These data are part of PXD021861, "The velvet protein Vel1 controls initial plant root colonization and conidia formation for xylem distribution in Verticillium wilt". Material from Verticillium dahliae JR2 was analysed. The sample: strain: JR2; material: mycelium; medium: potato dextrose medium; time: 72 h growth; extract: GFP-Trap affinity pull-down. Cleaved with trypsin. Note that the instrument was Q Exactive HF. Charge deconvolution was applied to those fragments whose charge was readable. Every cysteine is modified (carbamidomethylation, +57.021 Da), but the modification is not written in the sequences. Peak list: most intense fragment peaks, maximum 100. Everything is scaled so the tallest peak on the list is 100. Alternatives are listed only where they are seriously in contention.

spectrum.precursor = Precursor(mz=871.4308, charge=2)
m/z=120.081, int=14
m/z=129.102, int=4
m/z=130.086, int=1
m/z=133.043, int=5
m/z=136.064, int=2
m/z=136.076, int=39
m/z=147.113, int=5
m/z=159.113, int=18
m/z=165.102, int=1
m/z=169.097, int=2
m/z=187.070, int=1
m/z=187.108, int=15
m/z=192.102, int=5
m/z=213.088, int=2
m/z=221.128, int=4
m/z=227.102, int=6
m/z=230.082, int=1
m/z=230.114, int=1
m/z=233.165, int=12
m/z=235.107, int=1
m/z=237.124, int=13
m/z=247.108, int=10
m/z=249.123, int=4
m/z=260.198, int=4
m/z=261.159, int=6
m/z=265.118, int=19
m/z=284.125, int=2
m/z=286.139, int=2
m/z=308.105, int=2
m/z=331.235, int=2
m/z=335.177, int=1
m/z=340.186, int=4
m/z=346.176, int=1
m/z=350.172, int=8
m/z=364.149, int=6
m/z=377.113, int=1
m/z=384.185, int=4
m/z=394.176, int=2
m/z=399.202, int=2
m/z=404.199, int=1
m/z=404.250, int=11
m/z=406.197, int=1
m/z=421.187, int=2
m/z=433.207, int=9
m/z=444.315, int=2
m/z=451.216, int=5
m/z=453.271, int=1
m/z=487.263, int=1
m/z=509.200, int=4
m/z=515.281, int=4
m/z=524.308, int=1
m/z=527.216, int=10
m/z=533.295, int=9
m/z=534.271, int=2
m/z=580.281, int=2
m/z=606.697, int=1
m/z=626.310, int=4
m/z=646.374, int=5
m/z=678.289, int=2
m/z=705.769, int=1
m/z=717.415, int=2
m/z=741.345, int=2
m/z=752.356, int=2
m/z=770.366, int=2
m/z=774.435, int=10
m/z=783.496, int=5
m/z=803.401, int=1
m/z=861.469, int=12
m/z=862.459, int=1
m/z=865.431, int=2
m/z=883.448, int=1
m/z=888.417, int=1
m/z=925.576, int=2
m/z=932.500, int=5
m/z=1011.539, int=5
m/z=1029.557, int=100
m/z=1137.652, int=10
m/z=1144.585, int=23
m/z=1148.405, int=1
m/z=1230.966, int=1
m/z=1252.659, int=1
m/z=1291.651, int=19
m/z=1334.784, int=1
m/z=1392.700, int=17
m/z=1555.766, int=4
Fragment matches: 147.113 is y(1) +K | 260.198 is y(2) +I | 404.250 is y(4) +GS | 533.295 is y(5) +E | 646.374 is y(6) +L | 717.415 is y(7) +A | 774.435 is y(8) +G | 861.469 is y(9) +S | 932.500 is y(10) +A | 1029.557 is y(11) +P | 515.281 is y(11)^2 | 1144.585 is y(12) +D | 1291.651 is y(13) +F | 1392.700 is y(14) +T | 1555.766 is y(15) +Y | 187.108 is b(2) +SV | 350.172 is b(3) +Y | 451.216 is b(4) +T | 129.102 is y(1)-H2O | 130.086 is y(1)-NH3 | 1011.539 is y(11)-H2O | 169.097 is b(2)-H2O | 433.207 is b(4)-H2O | 580.281 is b(5)-H2O | 159.113 is a(2) | 187.070 is EG internal | 213.088 is DP internal | 221.128 is TF-CO internal | 237.124 is YT-CO internal | 247.108 is YT-H2O internal | 249.123 is TF internal | 265.118 is YT internal | 284.125 is DPA internal | 364.149 is TFD internal | 384.185 is PASGA internal | 527.216 is YTFD internal | 120.081 is immonium F | 136.076 is immonium Y
Leading candidate: SVYTFDPASGALEGSIK (fairly confident)
Molecular formula: C78H120N18O27; Share of listed intensity explained: 79%; Protein match: F-actin-capping protein subunit alpha (BJF96_g2894, A0AA45ANG6); Observed mass: 1740.847 Da; Residues whose order the peaks leave open: S1-V2, G14-S15